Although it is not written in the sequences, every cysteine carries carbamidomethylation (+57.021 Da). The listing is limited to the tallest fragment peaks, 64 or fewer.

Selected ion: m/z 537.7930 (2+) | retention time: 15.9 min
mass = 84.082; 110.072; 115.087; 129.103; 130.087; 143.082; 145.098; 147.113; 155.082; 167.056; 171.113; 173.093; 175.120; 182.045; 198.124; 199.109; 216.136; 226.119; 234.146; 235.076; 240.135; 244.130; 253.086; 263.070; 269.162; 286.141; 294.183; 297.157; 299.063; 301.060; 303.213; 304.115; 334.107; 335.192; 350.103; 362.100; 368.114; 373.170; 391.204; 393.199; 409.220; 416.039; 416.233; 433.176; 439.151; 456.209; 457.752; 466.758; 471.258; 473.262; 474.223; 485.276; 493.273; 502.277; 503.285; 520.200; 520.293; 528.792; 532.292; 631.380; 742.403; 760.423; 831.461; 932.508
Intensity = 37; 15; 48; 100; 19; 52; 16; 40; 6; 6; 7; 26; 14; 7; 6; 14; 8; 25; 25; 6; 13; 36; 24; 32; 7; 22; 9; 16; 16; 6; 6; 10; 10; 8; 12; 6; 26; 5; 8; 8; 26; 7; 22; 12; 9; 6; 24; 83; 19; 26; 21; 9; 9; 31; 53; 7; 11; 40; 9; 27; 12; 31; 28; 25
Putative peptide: AATAEKPATSK
Assignment confidence: confident, 99%
Lower-ranked matches: n/a
PTMs: none | Calculated mass: 1073.5717 Da | Intensity explained: 65% | Bond coverage: 9 of 10 | Protein: fructose-bisphosphatase (FBP, D8LLS2) | Protein positions: 44-54 | Protein's organism: Ectocarpus siliculosus | Measured neutral mass: 1073.571 Da | Peptide ends: one end was not made by the enzyme | Residues the ladder does not order: P7-A8
Peak assignments: 84.082 (Imm-K-NH3) | 115.087 (a2) | 129.103 (y1-H2O) | 130.087 (y1-NH3) | 143.082 (b2) | 145.098 (internal-AT-CO) | 147.113 (y1) | 155.082 (internal-AT-H2O) | 173.093 (internal-AT) | 216.136 (a3) | 226.119 (b3-H2O) | 234.146 (y2) | 244.130 (b3) | 297.157 (b4-H2O) | 335.192 (y3) | 373.170 (internal-ATAE) | 416.233 (y8^2+) | 457.752 (y9-H2O^2+) | 466.758 (y9^2+) | 485.276 (y5-H2O) | 493.273 (y10-H2O^2+) | 502.277 (y10^2+) | 503.285 (y5) | 528.792 (parent-H2O^2+) | 631.380 (y6) | 760.423 (y7) | 831.461 (y8) | 932.508 (y9)

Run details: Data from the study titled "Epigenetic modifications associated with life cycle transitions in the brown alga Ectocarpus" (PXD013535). Taxon: Ectocarpus siliculosus. Conditions of this sample: strain: Ec32; material: histones from isolated nuclei; extract: acid-extracted histones, SDS-PAGE gel band, protease digest. Enzymatic digestion was performed using trypsin. MS instrument: Q Exactive HF-X | fragmentation: HCD.